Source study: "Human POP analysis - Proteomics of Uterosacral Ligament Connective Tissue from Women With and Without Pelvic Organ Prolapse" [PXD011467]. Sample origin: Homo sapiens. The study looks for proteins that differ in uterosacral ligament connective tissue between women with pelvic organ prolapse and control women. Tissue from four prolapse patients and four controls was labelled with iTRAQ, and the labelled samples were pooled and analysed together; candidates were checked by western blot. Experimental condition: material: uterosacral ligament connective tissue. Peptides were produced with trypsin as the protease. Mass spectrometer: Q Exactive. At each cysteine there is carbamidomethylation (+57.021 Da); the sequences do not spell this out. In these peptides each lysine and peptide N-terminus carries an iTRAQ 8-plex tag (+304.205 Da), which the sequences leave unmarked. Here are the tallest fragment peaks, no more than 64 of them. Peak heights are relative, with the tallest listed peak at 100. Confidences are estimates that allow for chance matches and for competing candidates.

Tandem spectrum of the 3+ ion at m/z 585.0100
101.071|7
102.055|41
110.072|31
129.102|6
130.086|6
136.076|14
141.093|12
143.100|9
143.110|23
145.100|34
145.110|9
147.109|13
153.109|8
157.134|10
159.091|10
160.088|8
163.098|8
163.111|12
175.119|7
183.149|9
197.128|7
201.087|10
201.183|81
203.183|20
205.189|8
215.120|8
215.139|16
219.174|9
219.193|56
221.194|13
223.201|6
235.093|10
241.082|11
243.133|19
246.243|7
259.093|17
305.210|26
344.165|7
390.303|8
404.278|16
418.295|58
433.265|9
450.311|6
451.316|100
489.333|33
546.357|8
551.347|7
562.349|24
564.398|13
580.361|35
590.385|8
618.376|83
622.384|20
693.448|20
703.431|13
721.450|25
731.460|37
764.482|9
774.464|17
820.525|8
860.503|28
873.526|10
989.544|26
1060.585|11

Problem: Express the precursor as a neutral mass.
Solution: With 1.00728 as the proton mass, (m/z − 1.00728) × 3 = 1752.008 Da.

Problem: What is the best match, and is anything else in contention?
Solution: LAELEEALQ[+0.9840]K
ID confidence: 0.99

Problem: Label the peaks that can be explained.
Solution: 102.055 -> immonium E, 305.210 -> tag ion, 390.303 -> a1, 418.295 -> b1, 451.316 -> y1, 489.333 -> b2, 562.349 -> y2-H2O, 580.361 -> y2, 590.385 -> a3, 618.376 -> b3, 693.448 -> y3, 731.460 -> b4, 764.482 -> y4, 860.503 -> b5, 989.544 -> b6, 1060.585 -> b7